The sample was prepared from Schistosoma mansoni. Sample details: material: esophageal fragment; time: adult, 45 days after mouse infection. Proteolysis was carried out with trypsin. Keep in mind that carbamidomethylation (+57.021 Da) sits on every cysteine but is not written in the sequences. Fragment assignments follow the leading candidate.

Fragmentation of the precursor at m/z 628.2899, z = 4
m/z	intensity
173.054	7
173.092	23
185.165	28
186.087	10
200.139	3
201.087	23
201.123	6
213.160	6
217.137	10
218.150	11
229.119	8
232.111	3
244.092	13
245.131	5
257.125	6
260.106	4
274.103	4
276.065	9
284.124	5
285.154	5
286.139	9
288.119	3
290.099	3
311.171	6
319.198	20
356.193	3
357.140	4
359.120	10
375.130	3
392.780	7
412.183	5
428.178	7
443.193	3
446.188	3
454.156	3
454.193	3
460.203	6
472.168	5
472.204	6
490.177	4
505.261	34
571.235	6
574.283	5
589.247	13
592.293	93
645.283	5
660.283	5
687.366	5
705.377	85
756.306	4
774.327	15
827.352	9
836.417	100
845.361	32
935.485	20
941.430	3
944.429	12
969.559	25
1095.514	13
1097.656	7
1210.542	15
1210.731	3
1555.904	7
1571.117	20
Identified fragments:
m/z 218.150: y2
m/z 319.198: y3
m/z 505.261: y5
m/z 592.293: y6
m/z 705.377: y7
m/z 836.417: y8
m/z 935.485: y9
m/z 1095.514: y10
m/z 1210.542: y11
m/z 201.087: b2
m/z 288.119: b3
m/z 490.177: b5
m/z 589.247: b6
m/z 660.283: b7
m/z 774.327: b8
m/z 845.361: b9
m/z 944.429: b10
m/z 200.139: y2-H2O
m/z 201.123: y2-NH3
m/z 574.283: y6-H2O
m/z 687.366: y7-H2O
m/z 357.140: b4-H2O
m/z 472.168: b5-H2O
m/z 571.235: b6-H2O
m/z 827.352: b9-H2O
m/z 173.092: a2
m/z 173.054: int. DG
m/z 186.087: int. AN
m/z 217.137: int. ML-CO
m/z 229.119: int. LD
m/z 232.111: int. CV-CO
m/z 244.092: int. DGA
m/z 245.131: int. ML
m/z 257.125: int. ANA
m/z 260.106: int. CV
m/z 274.103: int. SGE
m/z 276.065: int. DC
m/z 285.154: int. VAN
m/z 286.139: int. DVA
m/z 290.099: int. SSD
m/z 356.193: int. VANA
m/z 359.120: int. DGAD
m/z 375.130: int. DCV
Peptide call: AESSDVANAVLDGADCVMLSGETAK
Assignment confidence: confident, 99%
Other possibilities: none in contention
Modifications: only the fixed ones
Elemental formula: C101H168N28O42S2
Calculated mass: 2509.1312 Da
Precursor error: -0.3 ppm
Intensity explained: 81%
Bonds covered: 17 of 24
Protein: Pyruvate kinase (A0A3Q0KH21)
Position in protein: 355-379
Organism: Schistosoma mansoni
Order taken from the database: A1-E2, S4-D5, L11-A14, G21-E22, A24-K25
Apparently also in the isolation window: VIDPFTIKPIDAELLAK [z=3] - b2 213.160, y9 969.559, y10 1097.656, y11 1210.731, y14 1555.904